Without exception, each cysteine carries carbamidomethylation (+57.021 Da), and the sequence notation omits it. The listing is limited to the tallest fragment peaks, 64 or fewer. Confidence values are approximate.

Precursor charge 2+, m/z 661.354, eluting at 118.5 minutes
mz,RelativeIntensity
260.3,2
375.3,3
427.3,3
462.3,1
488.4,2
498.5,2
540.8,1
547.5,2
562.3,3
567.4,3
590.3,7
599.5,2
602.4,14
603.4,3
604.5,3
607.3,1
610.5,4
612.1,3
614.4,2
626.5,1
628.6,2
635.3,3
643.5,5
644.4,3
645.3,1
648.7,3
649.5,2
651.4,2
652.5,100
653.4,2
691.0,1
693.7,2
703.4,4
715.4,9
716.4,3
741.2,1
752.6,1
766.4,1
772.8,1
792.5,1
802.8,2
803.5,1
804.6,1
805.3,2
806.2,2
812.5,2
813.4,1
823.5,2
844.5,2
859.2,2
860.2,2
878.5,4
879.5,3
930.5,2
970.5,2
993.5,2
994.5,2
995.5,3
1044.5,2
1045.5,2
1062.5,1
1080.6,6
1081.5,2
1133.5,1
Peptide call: QLSDYINLDIK
Match confidence: secure, 99%
Other possibilities: none in contention
PTMs: none
Chemical formula: C59H96N14O20
Bond coverage: 8 of 10
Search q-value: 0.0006
Neutral mass: 1320.693 Da
Residues the ladder does not order: Q1-L2, I10-K11
What each peak is: y2 (260.3); y3 (375.3); b4-NH3 (427.3); y4 (488.4); b5-NH3 (590.3); y5 (602.4); y5 isotope (603.4); precursor-H2O^2+ (652.5); b6-NH3 (703.4); y6 (715.4); y6 isotope (716.4); y7 (878.5); y7 isotope (879.5); b8-NH3 (930.5); y8 (993.5); b9-H2O (1044.5); y9 (1080.6); y9 isotope (1081.5)

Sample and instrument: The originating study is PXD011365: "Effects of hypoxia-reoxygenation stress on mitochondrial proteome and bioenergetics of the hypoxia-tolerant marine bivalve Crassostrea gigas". Species: Magallana gigas. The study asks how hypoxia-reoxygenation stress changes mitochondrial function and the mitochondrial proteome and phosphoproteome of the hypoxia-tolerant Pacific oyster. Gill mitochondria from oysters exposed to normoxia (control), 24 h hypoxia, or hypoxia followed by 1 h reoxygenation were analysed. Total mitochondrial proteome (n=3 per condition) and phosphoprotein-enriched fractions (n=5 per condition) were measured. Sample details: material: gill mitochondria; extract: phosphoprotein-enriched mitochondrial proteins. Peptides were generated by digestion with trypsin. Fragmentation by CID. Expect fragment mass errors of up to 0.5 m/z.